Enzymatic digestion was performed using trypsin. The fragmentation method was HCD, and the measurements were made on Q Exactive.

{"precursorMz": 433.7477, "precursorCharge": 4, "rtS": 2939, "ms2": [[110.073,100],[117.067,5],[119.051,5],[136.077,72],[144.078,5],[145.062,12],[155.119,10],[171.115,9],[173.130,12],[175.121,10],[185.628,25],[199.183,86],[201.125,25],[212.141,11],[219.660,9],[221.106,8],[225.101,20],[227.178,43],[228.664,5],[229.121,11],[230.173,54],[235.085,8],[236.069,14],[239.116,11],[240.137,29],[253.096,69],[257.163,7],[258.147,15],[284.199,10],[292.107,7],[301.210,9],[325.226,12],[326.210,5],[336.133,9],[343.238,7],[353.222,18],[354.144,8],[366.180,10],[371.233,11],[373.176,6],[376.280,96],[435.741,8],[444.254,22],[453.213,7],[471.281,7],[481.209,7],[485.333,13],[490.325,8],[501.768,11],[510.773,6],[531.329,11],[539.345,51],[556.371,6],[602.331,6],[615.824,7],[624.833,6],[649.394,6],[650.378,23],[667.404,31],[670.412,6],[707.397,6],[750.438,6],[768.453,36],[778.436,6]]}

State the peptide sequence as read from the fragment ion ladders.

Converting the precursor at m/z 433.7477 (4+) to neutral mass gives 1730.962 Da.

Take water plus a proton (19.018) as the start and read the y series from the C-terminus:
y1 376.280: +357.262 = K(+229.16)
y2 539.345: +163.065 = Y
y3 667.404: +128.059 = Q
y4 768.453: +101.049 = T
Delta mass, final y ion to intact peptide (MH+): 963.52 = an unresolved gap

b fragments, read from the N-terminus, starting with one proton (1.007):
b2 227.178: +226.171 = a mass that would fit L/I + L/I
b3 284.199: +57.021 = G
b4 371.233: +87.034 = S

Across the two ladders, b 371.233 to the complement of y 768.453: 593.29 = an unresolved gap

That gives <226.171>GS<593.29>TQYK[+229.1629]; these steps do not settle the rest.

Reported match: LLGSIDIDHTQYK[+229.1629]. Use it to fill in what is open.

The gap of 226.171 is LL, calculated 226.168.
The gap of 593.29 is IDIDH, calculated 593.281.
The peptide's calculated mass is 1730.941 Da.

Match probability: 0.99
Fragment matches: immonium H 110.07; y1+ 376.28; a2+ 199.18; immonium Y 136.08; internal DH 253.10; intact tag 230.17; y2+ 539.35; b2+ 227.18; y4+ 768.45; y3+ 667.40; internal LGS-H2O 240.14; internal SI 201.13; y3-NH3+ 650.38; y5-H2O++ 444.25; internal DH-CO 225.10; b4-H2O+ 353.22; internal LGS 258.15; internal SI-CO 173.13; internal GS 145.06; internal ID 229.12; internal HT 239.12; b4+ 371.23; y6-H2O++ 501.77; b3+ 284.20; internal IDH 366.18; internal LG 171.12; internal DHT-H2O 336.13; internal HT-H2O 221.11; internal DHT 354.14; a4+ 343.24; y8-H2O++ 615.82; internal DIDH 481.21; y4-H2O+ 750.44; y3-H2O+ 649.39; y6++ 510.77; y8++ 624.83; internal GSID 373.18; internal GS-CO 117.07